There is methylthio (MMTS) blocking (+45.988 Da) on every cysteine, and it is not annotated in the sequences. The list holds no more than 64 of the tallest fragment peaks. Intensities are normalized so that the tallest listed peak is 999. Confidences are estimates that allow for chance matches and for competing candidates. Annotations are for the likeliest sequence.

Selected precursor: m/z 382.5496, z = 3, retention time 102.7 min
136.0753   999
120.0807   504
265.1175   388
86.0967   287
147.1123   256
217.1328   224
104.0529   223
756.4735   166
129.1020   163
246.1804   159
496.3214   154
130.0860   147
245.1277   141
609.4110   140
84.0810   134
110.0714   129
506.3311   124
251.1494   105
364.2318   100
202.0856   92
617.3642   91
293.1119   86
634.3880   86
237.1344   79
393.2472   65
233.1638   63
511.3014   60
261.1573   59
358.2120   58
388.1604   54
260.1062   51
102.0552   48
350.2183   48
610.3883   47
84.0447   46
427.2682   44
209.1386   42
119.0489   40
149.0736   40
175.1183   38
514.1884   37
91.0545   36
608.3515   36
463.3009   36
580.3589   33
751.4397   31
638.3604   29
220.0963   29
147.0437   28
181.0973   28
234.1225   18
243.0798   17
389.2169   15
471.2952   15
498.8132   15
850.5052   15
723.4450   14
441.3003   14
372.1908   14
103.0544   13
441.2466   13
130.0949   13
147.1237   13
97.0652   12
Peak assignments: 147.1123 y1, 246.1804 y2, 496.3214 y4, 609.4110 y5, 756.4735 y6, 427.2682 y7²⁺, 293.1119 b2, 129.1020 y1-H2O, 130.0860 y1-NH3, 265.1175 a2, 209.1386 int. HV-CO, 217.1328 int. PF-CO, 233.1638 int. FI-CO, 237.1344 int. HV, 245.1277 int. PF, 251.1494 int. LH, 261.1573 int. FI, 350.2183 int. LHV, 358.2120 int. PFI, 364.2318 int. ILH, 463.3009 int. ILHV, 471.2952 int. PFIL, 511.3014 int. FILH, 608.3515 int. PFILH, 84.0447 E-H2O immonium, 84.0810 K-NH3 immonium, 86.0967 L/I immonium, 102.0552 E immonium, 110.0714 H immonium, 120.0807 F immonium, 136.0753 Y immonium
Best match: YEPFILHVK (99%)
Mods: none; Molecular formula: C57H84N12O13; Monoisotopic mass: 1144.6281 Da; Mass error: -1.0 ppm; Bond coverage: 6 of 8; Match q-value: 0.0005; Source protein: tRNA wybutosine-synthesizing protein 3 (TYW3, P53177); Organism: Saccharomyces cerevisiae

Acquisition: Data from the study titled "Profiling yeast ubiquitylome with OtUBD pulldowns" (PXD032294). Sampled organism(s): Saccharomyces cerevisiae. The sample: material: whole cell lysate, affinity pulldown eluate; medium: YPD; time: mid-exponential phase. Digest: trypsin. Recorded on Q Exactive.